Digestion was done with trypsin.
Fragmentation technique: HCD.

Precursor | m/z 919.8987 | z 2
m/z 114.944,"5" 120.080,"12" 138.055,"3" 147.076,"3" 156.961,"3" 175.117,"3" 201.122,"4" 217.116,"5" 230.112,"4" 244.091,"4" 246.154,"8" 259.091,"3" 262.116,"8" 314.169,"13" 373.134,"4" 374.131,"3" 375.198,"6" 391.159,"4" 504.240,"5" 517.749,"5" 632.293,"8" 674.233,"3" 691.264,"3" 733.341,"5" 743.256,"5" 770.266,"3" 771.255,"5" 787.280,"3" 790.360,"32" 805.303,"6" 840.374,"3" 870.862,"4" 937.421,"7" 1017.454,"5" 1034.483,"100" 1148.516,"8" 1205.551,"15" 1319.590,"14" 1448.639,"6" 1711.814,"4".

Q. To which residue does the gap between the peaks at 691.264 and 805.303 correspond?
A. Gap: 114.039 | Match: asparagine (N) | Residue mass: 114.043

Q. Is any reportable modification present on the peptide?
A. Nope.

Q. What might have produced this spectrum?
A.
1. FNEENGNPFGTQEEAR | 99%

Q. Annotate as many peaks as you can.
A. 175.117 -> y1, 246.154 -> y2, 375.198 -> y3, 504.240 -> y4, 632.293 -> y5, 733.341 -> y6, 790.360 -> y7, 937.421 -> y8, 1034.483 -> y9, 517.749 -> y9^2, 1148.516 -> y10, 1205.551 -> y11, 1319.590 -> y12, 1448.639 -> y13, 262.116 -> b2, 391.159 -> b3, 691.264 -> b6, 805.303 -> b7, 1017.454 -> y9-17, 374.131 -> b3-17, 674.233 -> b6-17, 787.280 -> b7-18, 230.112 -> int. TQ, 244.091 -> int. NE, 259.091 -> int. EE, 373.134 -> int. NEE, 120.080 -> F immonium

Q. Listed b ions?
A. b2, b3, b6 and b7.

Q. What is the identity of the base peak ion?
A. It is y9 at m/z 1034.483: the last 9 residues (PFGTQEEAR), charge 1+.

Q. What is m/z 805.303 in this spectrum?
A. That peak, m/z 805.303, is b7: the first 7 residues (FNEENGN), charge 1+.